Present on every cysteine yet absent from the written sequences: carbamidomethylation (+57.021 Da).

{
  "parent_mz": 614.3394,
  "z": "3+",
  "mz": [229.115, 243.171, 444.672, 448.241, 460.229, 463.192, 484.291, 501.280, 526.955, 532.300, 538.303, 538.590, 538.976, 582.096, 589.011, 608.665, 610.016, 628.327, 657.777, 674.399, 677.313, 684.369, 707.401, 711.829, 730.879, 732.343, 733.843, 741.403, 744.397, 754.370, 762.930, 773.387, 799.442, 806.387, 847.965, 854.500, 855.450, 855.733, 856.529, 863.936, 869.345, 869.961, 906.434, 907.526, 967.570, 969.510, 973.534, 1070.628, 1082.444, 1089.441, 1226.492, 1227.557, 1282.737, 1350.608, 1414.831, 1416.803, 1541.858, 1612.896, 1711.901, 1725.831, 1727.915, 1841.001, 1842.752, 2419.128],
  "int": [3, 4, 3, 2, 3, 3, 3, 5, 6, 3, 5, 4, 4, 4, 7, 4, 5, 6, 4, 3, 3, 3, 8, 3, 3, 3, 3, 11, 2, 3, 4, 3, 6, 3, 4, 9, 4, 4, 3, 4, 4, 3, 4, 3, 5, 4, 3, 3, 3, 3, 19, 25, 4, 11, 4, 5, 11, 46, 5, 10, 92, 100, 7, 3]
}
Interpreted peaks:
628.33: y5
741.40: y6 +L
854.50: y7 +L
967.57: y8 +L
484.29: y8^2
1282.74: y10 +K(hib)T
707.40: y11^2 +M
1541.86: y12 +Q
1612.90: y13 +A
538.30: y13^3
1727.92: y14 +D
229.12: b2 +ID
773.39: b6
847.97: b14^2
762.93: y12-NH3^2
855.45: y14-H2O^2
969.51: b8-H2O
608.67: precursor-NH3^3
1841.00: precursor
Top candidate: IDAQMK(hib)TLLLNHMVK, 90%
Modifications: hydroxyisobutyrylation on K6; Molecular formula: C81H141N21O23S2; Monoisotopic mass: 1839.9951 Da; Matched intensity: 60%; Backbone bonds with an ion: 11 of 14; Protein: Transforming growth factor-beta-induced protein ig-h3 (Tgfbi, P82198); Protein's organism: Mus musculus; Observed mass: 1839.996 Da; Stretches of unproven order: N11-V14

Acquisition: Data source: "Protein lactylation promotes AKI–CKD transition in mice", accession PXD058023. Species of origin: Mus musculus. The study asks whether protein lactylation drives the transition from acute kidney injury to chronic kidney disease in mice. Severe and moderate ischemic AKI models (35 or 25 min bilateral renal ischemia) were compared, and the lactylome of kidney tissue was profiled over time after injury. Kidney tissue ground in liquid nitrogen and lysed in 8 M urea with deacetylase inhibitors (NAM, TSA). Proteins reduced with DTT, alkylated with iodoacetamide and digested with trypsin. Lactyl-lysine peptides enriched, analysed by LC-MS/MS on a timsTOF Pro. Experimental condition: material: kidney. Proteins were subjected to digestion with trypsin. The peptides were measured on timsTOF Pro. Charge deconvolution was applied to those fragments whose charge was readable.